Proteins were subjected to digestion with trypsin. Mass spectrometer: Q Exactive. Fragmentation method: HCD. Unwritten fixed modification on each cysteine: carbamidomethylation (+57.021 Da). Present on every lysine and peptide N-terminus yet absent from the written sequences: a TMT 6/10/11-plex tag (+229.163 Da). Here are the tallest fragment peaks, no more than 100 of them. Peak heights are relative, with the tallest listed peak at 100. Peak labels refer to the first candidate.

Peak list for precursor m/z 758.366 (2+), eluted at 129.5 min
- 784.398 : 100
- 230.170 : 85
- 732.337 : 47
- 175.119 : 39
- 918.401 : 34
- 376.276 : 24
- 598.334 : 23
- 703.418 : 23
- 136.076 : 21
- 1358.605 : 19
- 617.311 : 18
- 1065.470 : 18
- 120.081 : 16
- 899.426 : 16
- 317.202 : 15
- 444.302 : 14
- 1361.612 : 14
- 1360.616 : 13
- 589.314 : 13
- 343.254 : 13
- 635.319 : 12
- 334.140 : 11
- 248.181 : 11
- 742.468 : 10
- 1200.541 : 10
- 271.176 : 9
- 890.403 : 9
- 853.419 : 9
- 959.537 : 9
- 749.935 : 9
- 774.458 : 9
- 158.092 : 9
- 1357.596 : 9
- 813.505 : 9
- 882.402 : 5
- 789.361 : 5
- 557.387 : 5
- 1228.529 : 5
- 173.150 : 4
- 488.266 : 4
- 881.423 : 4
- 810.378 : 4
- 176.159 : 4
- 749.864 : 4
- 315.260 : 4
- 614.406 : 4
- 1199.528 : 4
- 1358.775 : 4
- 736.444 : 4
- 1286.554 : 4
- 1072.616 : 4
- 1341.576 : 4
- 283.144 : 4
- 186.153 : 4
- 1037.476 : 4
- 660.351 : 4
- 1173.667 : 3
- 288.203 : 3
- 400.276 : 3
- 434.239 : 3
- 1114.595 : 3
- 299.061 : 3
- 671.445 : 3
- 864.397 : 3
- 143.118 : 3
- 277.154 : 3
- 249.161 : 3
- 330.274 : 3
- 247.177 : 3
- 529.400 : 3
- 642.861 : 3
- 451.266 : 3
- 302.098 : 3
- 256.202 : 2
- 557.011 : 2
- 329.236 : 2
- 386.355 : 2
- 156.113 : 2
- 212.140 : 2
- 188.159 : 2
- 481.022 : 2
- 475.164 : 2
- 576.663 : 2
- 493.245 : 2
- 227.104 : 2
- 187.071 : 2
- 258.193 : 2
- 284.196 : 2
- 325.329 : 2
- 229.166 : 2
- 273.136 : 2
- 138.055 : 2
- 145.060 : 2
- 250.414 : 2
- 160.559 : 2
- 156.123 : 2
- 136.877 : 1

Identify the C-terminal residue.
It is arginine (R).

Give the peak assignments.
{"175.119": "y1", "288.203": "y2", "451.266": "y3", "598.334": "y4", "784.398": "y6", "899.426": "y7", "1199.528": "y10", "317.202": "b1", "488.266": "b3", "617.311": "b4", "732.337": "b5", "789.361": "b6", "918.401": "b7", "1065.470": "b8", "1228.529": "b9", "158.092": "y1-NH3", "271.176": "y2-NH3", "434.239": "y3-NH3", "881.423": "y7-H2O", "882.402": "y7-NH3", "589.314": "a4", "890.403": "a7", "1037.476": "a8", "1200.541": "a9", "187.071": "GE internal", "249.161": "YL-CO internal", "277.154": "YL internal", "302.098": "EN(+0.98)G internal", "334.140": "GEF internal", "120.081": "imm. F", "136.076": "imm. Y", "230.170": "cleaved tag"}

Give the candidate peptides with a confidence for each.
1. SGNEN(+0.98)GEFYLR	99%

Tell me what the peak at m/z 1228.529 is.
The annotation at m/z 1228.529 is b9, which stands for the first 9 residues (SGNENGEFY), charge 1+.

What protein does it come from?
EGF-containing fibulin-like extracellular matrix protein 1 (EFEMP1, Q12805), residues 430 to 440.